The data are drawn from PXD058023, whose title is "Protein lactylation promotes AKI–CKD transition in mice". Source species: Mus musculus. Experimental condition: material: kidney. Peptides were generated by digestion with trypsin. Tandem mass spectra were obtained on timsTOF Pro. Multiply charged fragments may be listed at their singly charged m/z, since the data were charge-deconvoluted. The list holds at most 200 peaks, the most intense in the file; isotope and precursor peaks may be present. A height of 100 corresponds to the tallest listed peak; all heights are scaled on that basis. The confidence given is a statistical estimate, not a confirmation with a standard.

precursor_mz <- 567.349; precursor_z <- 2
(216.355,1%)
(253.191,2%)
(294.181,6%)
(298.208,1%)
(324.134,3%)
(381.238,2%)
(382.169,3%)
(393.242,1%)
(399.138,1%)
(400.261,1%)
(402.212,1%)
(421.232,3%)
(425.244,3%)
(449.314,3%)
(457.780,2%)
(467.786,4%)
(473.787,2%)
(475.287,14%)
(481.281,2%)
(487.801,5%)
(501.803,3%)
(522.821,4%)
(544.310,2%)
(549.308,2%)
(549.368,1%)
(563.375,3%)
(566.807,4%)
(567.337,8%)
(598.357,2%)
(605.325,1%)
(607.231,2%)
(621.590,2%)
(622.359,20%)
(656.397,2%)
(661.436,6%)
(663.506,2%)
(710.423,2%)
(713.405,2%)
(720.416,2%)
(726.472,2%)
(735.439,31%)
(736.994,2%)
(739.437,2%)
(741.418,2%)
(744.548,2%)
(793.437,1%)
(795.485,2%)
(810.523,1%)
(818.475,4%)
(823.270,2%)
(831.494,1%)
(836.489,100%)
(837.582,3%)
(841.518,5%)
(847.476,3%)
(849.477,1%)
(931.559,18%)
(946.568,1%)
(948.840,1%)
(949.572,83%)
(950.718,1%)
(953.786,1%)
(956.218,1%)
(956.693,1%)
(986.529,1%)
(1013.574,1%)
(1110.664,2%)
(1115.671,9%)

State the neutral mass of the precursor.
Evaluating 2 × (m/z − 1.00728) gives 1132.683 Da.

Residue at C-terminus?
K = lysine.

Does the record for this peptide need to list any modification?
Yes, list hydroxyisobutyrylation on K6.

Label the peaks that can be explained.
y2 at 294.181; y4 at 622.359; y5 at 735.439; y6 at 836.489; y7 at 949.572; y7^2+ at 475.287; b3 at 298.208; b6 at 726.472; y4-NH3 at 605.325; y6-H2O at 818.475; y7-H2O at 931.559; y8-H2O^2+ at 522.821

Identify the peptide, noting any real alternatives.
  ALLTLK[hydroxyisobutyryl]NFK | 0.90

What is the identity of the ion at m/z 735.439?
The signal at m/z 735.439 is annotated y5: the last 5 residues (LKNFK), charge 1+.

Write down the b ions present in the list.
b3 and b6.

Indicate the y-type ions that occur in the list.
y2, y4, y5, y6 and y7.